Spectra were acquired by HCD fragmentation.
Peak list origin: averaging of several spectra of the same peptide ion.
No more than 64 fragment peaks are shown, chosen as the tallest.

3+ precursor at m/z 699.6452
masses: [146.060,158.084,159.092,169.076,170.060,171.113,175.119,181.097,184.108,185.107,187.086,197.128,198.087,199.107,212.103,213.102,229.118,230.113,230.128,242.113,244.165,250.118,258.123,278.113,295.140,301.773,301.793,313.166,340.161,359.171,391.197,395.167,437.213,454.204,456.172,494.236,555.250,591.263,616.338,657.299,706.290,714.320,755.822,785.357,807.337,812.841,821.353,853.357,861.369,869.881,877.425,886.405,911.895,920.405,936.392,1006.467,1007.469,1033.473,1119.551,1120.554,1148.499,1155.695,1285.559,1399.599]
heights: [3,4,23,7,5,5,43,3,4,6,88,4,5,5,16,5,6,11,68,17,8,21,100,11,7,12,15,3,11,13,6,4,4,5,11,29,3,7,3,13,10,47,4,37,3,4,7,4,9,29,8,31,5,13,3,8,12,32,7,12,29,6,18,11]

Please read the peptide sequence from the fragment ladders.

Neutral precursor mass: 2095.914 Da, from m/z 699.6452 at charge 3+.

y ions: C-terminus first, starting mass water plus a proton (19.018):
y1 175.119: +156.101 = R
y3 437.213: +262.094 = a gap that may be D + F, or M + M (this step gives no order)
y4 494.236: +57.023 = G
y5 657.299: +163.063 = Y
y6 714.320: +57.021 = G
y7 785.357: +71.037 = A
y8 886.405: +101.048 = T
y9 1033.473: +147.068 = F
y10 1148.499: +115.026 = D
y11 1285.559: +137.060 = H
y12 1399.599: +114.040 = N
MH+ minus the last y ion: 697.32 = a gap, not read here

b ions, from the N-terminus, starting at a proton (1.007):
b2 258.123: +257.116 = a gap that may be A + W, or E + Q (this step gives no order)
b3 359.171: +101.048 = T

Between the cleavages of b 359.171 and y 1399.599, by the precursor mass: 339.16 = a gap, not read here

Putting the steps together: {257.116}T{339.16}NHDFTAGYG{262.094}R. This is not a full sequence.

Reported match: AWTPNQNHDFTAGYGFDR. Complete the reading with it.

Gap 257.116 -> AW (257.116)
Gap 339.16 -> PNQ (339.154)
Gap 262.094 -> FD (262.095)
Its calculated mass is 2095.914 Da, and the precursor gives 2095.914.

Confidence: 99%
Ions assigned:
immonium W	159.092
int. TP-CO	171.113
y1	175.119
int. TP-H2O	181.097
int. PN-CO	184.108
int. TP	199.107
int. PN	212.103
int. PN iso1	213.102
int. TAG	230.113
a2	230.128
b2	258.123
int. GYG	278.113
int. PNQ	340.161
b3	359.171
y3	437.213
int. PNQN	454.204
y4	494.236
int. PNQNH	591.263
y5	657.299
int. PNQNHD	706.290
y6	714.320
y13-NH3^2+	755.822
y7	785.357
y14-NH3^2+	812.841
y14^2+	821.353
y15-NH3^2+	861.369
y15^2+	869.881
y8	886.405
y16-NH3^2+	911.895
y16^2+	920.405
y9	1033.473
y10	1148.499
y11	1285.559
y12	1399.599